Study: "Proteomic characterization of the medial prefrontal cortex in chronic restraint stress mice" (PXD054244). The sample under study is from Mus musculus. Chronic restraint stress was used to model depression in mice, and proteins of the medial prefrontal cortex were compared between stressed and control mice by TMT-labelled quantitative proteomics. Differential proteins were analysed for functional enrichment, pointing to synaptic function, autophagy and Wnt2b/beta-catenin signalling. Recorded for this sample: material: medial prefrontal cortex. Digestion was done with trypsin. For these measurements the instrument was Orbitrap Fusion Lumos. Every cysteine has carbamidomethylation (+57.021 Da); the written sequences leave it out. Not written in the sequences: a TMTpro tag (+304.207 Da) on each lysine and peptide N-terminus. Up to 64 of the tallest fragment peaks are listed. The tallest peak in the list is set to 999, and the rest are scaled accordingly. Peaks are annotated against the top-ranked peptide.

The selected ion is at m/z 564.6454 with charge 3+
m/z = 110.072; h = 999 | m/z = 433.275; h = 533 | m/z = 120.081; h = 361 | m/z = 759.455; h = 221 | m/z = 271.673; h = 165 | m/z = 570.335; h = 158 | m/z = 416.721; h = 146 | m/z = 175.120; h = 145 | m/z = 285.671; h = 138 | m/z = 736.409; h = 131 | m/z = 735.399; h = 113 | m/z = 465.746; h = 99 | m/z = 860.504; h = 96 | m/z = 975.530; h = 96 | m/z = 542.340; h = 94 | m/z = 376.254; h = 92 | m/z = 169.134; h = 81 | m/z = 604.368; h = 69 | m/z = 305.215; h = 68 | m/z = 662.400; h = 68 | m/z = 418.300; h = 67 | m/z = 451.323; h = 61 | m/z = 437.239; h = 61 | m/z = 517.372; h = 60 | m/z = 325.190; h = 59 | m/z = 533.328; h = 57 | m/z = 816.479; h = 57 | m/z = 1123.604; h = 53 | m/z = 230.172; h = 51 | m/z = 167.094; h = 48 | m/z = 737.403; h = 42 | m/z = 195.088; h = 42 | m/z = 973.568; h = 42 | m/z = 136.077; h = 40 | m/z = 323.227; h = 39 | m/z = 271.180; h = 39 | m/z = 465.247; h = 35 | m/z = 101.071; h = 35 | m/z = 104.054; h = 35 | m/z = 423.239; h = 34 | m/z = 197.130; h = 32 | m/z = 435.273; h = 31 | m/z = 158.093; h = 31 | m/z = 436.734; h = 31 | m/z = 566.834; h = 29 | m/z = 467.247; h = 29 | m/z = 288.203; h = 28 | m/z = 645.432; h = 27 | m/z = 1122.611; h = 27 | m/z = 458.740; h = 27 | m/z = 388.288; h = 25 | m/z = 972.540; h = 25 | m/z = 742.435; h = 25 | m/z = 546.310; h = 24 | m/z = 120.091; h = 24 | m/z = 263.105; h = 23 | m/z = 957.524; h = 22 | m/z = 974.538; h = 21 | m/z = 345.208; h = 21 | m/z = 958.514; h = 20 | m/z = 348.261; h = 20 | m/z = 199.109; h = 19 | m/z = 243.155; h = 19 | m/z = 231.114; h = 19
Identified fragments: 175.120 = y1 +R, 288.203 = y2 +L, 435.273 = y3 +F, 662.400 = y5 +VQ, 759.455 = y6 +P, 860.504 = y7 +T, 975.530 = y8 +D, 376.254 = b1 +A, 433.275 = b2 +G, 570.335 = b3 +H, 285.671 = b3++, 416.721 = b5++ +FD, 467.247 = b6++ +T, 158.093 = y1-NH3, 271.180 = y2-NH3, 546.310 = y4-NH3, 742.435 = y6-NH3, 957.524 = y8-H2O, 348.261 = a1, 542.340 = a3, 167.094 = int GH-CO, 169.134 = int PV-CO, 195.088 = int GH, 197.130 = int PV, 199.109 = int TP, 263.105 = int FD, 325.190 = int PVQ, 101.071 = immonium Q, 110.072 = immonium H, 120.081 = immonium F, 305.215 = cleaved tag
Matches: {"AGHFDTPVQFLR": "99%"}
Mods: only the fixed ones | Elemental formula: C72[13C]7H119N19[15N]2O20 | Monoisotopic mass: 1690.9116 Da | Precursor error: +1.6 ppm | Share of listed intensity explained: 70% | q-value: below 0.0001 | Taxon: Mus musculus | Observed mass: 1690.914 Da | Residues the ladder does not order: V8-Q9